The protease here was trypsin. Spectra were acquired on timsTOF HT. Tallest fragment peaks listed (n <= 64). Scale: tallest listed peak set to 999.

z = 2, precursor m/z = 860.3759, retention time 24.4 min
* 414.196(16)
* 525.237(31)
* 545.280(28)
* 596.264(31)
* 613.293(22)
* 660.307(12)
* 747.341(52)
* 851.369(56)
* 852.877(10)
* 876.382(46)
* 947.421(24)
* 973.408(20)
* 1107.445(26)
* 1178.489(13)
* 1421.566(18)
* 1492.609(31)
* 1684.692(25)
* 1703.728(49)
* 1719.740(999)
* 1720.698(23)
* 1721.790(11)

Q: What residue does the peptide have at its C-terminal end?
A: That is arginine (R).

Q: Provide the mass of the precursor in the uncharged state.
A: (m/z − 1.00728) × 2 = 1718.737 Da.

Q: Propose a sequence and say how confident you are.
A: QVADQAC[+57.0215]AESDQQNR (confidence 99%)

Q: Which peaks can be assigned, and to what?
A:
* 545.28 = y4
* 660.31 = y5 +D
* 747.34 = y6 +S
* 876.38 = y7 +E
* 947.42 = y8 +A
* 1107.45 = y9 +C[+57.0215]
* 1178.49 = y10 +A
* 1421.57 = y12 +DQ
* 1492.61 = y13 +A
* 414.20 = b4
* 613.29 = b6 +QA
* 973.41 = b9 +C[+57.0215]AE
* 525.24 = b5-17
* 596.26 = b6-17
* 851.37 = precursor-18^2+
* 1719.74 = precursor

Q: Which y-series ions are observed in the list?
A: y4, y5, y6, y7, y8, y9, y10, y12 and y13.

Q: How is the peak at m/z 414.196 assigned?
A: Ion b4 is the peak at m/z 414.196: the first 4 residues (QVAD), charge 1+.

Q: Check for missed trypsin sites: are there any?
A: No, none.